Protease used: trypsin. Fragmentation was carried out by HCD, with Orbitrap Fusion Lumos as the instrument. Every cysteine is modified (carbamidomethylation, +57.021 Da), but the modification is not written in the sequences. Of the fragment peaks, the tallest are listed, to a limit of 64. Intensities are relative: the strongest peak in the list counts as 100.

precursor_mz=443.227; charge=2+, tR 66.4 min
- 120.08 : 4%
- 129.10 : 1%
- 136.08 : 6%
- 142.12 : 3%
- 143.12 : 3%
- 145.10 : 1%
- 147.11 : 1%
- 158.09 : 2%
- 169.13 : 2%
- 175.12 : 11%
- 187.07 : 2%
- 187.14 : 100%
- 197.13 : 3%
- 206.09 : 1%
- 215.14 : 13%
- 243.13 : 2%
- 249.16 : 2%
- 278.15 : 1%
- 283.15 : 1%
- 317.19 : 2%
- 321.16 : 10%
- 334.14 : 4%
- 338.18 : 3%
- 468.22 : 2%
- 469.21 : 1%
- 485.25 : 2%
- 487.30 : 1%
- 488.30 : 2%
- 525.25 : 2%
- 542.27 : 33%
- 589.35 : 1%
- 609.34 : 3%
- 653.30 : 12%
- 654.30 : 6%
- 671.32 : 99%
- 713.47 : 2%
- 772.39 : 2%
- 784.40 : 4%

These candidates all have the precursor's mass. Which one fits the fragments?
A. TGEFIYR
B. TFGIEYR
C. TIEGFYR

C, TIEGFYR. Looking at matched b and y ions, we get 3 for A, 3 for B and 7 for C.

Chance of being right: 0.99
Fragment matches: y1 at 175.12 | y2 at 338.18 | y3 at 485.25 | y4 at 542.27 | y5 at 671.32 | y6 at 784.40 | b2 at 215.14 | y1-17 at 158.09 | y2-17 at 321.16 | y3-17 at 468.22 | y4-17 at 525.25 | y5-18 at 653.30 | b2-18 at 197.13 | a2 at 187.14 | internal EG at 187.07 | internal IE at 243.13 | internal EGF at 334.14 | F immonium at 120.08 | Y immonium at 136.08